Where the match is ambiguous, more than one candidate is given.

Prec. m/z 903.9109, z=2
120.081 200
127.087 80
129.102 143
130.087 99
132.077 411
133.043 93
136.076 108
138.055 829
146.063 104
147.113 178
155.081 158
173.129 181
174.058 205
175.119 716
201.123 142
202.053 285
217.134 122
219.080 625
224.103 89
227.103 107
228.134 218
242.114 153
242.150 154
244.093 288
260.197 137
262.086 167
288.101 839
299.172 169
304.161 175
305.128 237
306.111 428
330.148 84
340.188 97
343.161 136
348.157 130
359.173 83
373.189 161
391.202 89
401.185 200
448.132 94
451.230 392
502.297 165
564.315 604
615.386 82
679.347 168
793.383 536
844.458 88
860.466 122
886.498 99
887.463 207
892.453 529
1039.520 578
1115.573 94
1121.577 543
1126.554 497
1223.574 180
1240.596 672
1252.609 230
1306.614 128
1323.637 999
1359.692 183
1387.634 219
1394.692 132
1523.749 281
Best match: [Acetyl]-MNC[Carbamidomethyl]PFNEEQLNQLK
P(correct): 0.90
Close rivals: nothing close
PTMs: acetylation on the N-terminus and carbamidomethylation on C3; Theoretical neutral mass: 1805.8077 Da; Precursor error: -0.2 ppm; Bonds covered: 8 of 13; Measured neutral mass: 1805.807 Da
Fragment assignments:
m/z 120.081: imm F
m/z 129.102: y1-18
m/z 130.087: y1-17
m/z 133.043: imm C(cam)
m/z 146.063: a1
m/z 147.113: y1
m/z 174.058: b1
m/z 260.197: y2
m/z 288.101: b2
m/z 448.132: b3
m/z 502.297: y4
m/z 615.386: y5
m/z 1115.573: y9
m/z 1359.692: y11

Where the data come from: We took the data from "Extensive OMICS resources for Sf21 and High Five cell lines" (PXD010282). Species listed for the study: Spodoptera frugiperda and Trichoplusia ni. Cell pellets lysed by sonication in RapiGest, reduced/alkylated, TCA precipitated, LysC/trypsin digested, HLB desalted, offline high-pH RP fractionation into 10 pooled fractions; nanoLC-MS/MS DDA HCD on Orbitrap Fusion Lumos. Conditions of this sample: strain: Sf21; material: cells; extract: tryptic peptides, high pH reversed-phase prefractionated; method: MaxQuant Andromeda peak list, HCD FTMS. Proteolysis: trypsin. Fragments with a clear isotope pattern were recalculated as singly charged ions.